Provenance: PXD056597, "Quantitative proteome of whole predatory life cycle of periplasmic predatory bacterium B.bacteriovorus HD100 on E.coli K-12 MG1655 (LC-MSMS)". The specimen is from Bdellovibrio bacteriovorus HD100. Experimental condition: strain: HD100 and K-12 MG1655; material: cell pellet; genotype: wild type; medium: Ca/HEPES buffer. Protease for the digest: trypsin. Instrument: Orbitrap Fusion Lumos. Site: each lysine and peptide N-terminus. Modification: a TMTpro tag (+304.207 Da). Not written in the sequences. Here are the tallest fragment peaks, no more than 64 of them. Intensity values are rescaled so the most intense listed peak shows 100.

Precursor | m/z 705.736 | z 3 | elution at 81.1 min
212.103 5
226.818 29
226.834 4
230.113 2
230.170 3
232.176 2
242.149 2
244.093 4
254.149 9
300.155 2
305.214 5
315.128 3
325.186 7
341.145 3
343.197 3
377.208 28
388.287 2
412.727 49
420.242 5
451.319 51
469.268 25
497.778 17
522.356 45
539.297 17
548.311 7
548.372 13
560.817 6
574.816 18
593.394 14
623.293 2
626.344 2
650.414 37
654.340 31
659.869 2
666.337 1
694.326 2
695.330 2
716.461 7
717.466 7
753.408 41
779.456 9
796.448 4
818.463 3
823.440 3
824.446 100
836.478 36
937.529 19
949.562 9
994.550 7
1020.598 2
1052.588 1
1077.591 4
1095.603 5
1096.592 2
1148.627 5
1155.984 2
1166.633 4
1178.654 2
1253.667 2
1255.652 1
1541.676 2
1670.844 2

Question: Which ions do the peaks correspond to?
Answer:
y1 +K	451.319
y2 +A	522.356
y3 +A	593.394
y4 +G	650.414
y5 +E	779.456
y6 +G	836.478
y7 +I	949.562
y8 +A	1020.598
b1 +D	420.242
b3 +SF	654.340
b4 +V	753.408
b5 +A	824.446
b6 +I	937.529
b7 +G	994.550
b8 +T	1095.603
b9 +A	1166.633
y6-H2O	818.463
y14-NH3 2+	796.448
b8-H2O	1077.591
b9-H2O	1148.627
a3	626.344
internal GTA-H2O	212.103
internal GTA	230.113
internal AIG	242.149
internal GEG	244.093
internal IGE	300.155
internal GEGA	315.128
internal AIGT	343.197
cleaved tag	305.214

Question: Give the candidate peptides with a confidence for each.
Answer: DSFVAIGTAIGEGAAK (0.99)

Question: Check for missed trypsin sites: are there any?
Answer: None present.

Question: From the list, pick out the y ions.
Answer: y1, y2, y3, y4, y5, y6, y7 and y8.